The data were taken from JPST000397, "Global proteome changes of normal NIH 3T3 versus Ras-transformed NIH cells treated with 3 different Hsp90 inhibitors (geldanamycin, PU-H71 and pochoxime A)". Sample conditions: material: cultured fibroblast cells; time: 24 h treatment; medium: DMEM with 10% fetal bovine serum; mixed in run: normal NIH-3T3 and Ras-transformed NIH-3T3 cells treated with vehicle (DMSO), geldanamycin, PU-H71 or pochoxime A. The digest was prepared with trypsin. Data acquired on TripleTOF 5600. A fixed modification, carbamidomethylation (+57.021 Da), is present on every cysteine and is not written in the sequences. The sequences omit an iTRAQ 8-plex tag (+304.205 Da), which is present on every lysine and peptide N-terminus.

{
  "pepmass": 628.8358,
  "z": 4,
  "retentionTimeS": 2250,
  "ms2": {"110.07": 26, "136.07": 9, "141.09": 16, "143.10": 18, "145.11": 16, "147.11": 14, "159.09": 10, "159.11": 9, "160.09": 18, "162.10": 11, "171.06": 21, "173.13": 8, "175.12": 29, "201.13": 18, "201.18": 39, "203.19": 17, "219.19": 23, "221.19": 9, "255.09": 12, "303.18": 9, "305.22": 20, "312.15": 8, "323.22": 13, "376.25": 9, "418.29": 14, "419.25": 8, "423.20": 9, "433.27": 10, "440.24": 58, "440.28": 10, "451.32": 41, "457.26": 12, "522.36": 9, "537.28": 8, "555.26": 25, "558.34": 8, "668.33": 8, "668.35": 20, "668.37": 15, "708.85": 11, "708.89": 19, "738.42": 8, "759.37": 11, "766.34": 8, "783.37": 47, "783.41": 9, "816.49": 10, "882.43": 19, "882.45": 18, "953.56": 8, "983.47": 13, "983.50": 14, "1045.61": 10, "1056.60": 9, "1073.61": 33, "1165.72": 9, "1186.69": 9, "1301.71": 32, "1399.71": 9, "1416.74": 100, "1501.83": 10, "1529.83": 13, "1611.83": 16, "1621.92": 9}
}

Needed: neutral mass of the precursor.
2511.314 Da, the result of (m/z minus 1.00728) times 4.

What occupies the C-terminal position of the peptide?
Arginine (R)

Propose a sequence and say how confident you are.
1) NRLQQELDDLTVDLDHQR (prob. 90%)

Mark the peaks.
175.12 y1 | 303.18 y2 | 440.24 y3 | 555.26 y4 | 668.35 y5 | 783.37 y6 | 882.45 y7 | 983.50 y8 | 419.25 b1 | 816.49 b4 | 1073.61 b6 | 1186.69 b7 | 1301.71 b8 | 1416.74 b9 | 1529.83 b10 | 766.34 y6-NH3 | 1399.71 b9-NH3 | 1045.61 a6 | 1501.83 a10 | 110.07 imm H | 305.22 tag ion

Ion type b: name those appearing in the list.
b1, b4, b6, b7, b8, b9 and b10.

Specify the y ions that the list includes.
y1, y2, y3, y4, y5, y6, y7 and y8.

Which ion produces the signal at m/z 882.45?
m/z 882.45 is labelled y7, which refers to the last 7 residues (VDLDHQR), charge 1+.